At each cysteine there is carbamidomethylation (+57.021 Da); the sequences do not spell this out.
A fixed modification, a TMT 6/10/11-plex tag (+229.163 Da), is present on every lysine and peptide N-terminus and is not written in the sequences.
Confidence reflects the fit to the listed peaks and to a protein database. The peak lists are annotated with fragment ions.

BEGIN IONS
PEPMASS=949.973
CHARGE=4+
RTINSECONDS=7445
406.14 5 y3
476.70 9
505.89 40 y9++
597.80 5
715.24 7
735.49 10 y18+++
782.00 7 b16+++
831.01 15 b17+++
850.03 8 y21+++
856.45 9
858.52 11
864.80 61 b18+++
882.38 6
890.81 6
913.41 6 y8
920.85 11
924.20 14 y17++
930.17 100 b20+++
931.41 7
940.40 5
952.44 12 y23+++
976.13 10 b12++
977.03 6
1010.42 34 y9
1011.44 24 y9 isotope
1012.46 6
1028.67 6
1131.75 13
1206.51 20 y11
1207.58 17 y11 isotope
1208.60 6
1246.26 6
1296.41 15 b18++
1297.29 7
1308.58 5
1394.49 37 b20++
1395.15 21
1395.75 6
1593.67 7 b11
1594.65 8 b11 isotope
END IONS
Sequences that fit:
- NLEEVEFCVEDKPGTHFTPVPPTPPDACR (prob. 90%)
Mods: only the fixed ones; Formula: C162[13C]8H260N40[15N]2O52S2; Theoretical neutral mass: 3795.8642 Da; Bond coverage: 10 of 28; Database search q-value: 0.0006

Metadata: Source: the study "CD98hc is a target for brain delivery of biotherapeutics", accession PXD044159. Origin (species): Homo sapiens. The digesting enzyme was trypsin. Instrument used: Orbitrap Fusion. Fragmentation used: CID. MS2 resolution: low (0.5 m/z tolerance).